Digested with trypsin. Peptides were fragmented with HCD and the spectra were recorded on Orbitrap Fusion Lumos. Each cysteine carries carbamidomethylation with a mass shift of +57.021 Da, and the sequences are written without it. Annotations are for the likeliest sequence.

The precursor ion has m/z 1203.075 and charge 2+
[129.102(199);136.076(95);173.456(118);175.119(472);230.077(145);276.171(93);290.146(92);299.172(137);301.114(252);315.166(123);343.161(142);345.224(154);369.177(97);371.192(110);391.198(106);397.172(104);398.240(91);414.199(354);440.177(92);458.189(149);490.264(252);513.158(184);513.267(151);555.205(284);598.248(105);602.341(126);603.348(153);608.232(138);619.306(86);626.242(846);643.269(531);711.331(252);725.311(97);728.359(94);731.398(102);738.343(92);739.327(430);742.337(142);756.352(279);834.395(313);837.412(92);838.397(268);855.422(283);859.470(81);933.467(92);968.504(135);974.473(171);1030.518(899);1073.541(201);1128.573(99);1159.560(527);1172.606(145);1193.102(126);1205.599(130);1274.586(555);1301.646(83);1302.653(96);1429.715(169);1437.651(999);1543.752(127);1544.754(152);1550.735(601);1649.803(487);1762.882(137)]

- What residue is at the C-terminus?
  Arginine, symbol R.

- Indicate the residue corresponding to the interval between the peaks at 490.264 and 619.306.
  The gap equals 129.042 and corresponds to glutamate (E), which has a residue mass of 129.043.

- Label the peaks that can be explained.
  175.119 → y1
290.146 → y2
490.264 → y4
619.306 → y5
834.395 → y7
933.467 → y8
1030.518 → y9
1159.560 → y10
1274.586 → y11
1437.651 → y12
1550.735 → y13
1649.803 → y14
1762.882 → y15
230.077 → b3
343.161 → b4
458.189 → b5
643.269 → b7
756.352 → b8
855.422 → b9
968.504 → b10
440.177 → b5-H2O
555.205 → b6-NH3
626.242 → b7-NH3
738.343 → b8-H2O
739.327 → b8-NH3
837.412 → b9-H2O
838.397 → b9-NH3
315.166 → a4
728.359 → a8
299.172 → internal-NAI
301.114 → internal-DNA
398.240 → internal-NAIV
414.199 → internal-IDNA
136.076 → imm Y

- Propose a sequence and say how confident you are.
  GGDIDNAIVIYDEPVSQESIDR
Confidence in the match: 99%
Looks chimeric with: FKDVLQQNGAEVVNEEAWGLR/2 at m/z 1201.61, with b2 276.171, y3 345.224, b3 391.198, y5 602.341, b5 603.348, b7 859.470, y8 974.473, y9 1073.541, y10 1172.606, y11 1301.646, y13 1429.715, y14 1543.752